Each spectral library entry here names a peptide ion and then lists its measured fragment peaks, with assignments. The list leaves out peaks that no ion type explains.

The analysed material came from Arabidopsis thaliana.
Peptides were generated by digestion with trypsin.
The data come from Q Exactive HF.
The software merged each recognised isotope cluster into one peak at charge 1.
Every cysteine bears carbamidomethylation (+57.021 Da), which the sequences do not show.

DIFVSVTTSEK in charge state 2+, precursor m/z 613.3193
(86.097 | 23) [Imm-L/I]
(102.055 | 2) [Imm-E]
(120.081 | 49) [Imm-F]
(129.102 | 5) [y1-H2O]
(130.086 | 2) [y1-NH3]
(147.113 | 5) [y1]
(159.113 | 2) [int. VS-CO]
(187.107 | 2) [int. VS]
(201.123 | 100) [a2]
(219.149 | 26) [int. FV-CO]
(229.118 | 53) [b2]
(247.144 | 11) [int. FV]
(258.145 | 1) [y2-H2O]
(276.155 | 2) [y2]
(316.164 | 2) [int. FVS-H2O]
(334.176 | 3) [int. FVS]
(363.187 | 8) [y3]
(376.186 | 29) [b3]
(464.236 | 7) [y4]
(475.257 | 2) [b4]
(490.260 | 2) [y9-H2O++]
(565.283 | 16) [y5]
(664.352 | 11) [y6]
(733.374 | 3) [y7-H2O]
(751.383 | 78) [y7]
(832.437 | 2) [y8-H2O]
(850.452 | 35) [y8]
(997.518 | 47) [y9]
Reliability: near certain, 99%

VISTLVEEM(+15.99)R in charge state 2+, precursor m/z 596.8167
(84.045 | 3) [Imm-E-H2O]
(86.097 | 39) [Imm-L/I]
(161.092 | 3) [int. ST-CO]
(171.076 | 3) [int. ST-H2O]
(173.128 | 3) [int. IS-CO]
(175.119 | 9) [y1]
(185.165 | 100) [a2]
(189.087 | 4) [int. ST]
(201.123 | 4) [int. IS]
(213.160 | 40) [b2]
(215.140 | 3) [int. TL]
(282.180 | 5) [b3-H2O]
(284.160 | 9) [int. IST-H2O]
(300.192 | 6) [b3]
(302.171 | 5) [int. IST]
(322.152 | 4) [y2]
(383.232 | 8) [b4-H2O]
(401.240 | 6) [b4]
(451.195 | 5) [y3]
(516.241 | 7) [y4-CH4SO]
(580.238 | 19) [y4]
(615.309 | 15) [y5-CH4SO]
(679.307 | 31) [y5]
(728.393 | 6) [y6-CH4SO]
(792.391 | 14) [y6]
(829.444 | 7) [y7-CH4SO]
(893.439 | 11) [y7]
(916.472 | 49) [y8-CH4SO]
(962.459 | 2) [y8-H2O]
(980.471 | 62) [y8]
Reliability: near certain, 99%